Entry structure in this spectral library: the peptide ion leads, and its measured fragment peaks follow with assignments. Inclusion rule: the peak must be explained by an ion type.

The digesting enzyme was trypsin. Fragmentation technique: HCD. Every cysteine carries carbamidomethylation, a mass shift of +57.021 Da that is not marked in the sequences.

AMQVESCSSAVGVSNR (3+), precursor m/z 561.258
175.090 11 a2
203.084 7 b2
316.179 8 y6^2+
331.144 12 b3
376.193 19 y3
430.211 6 b4
475.261 13 y4
532.283 100 y5
631.352 26 y6
702.388 13 y7
1051.419 10 b10
How sure: 0.99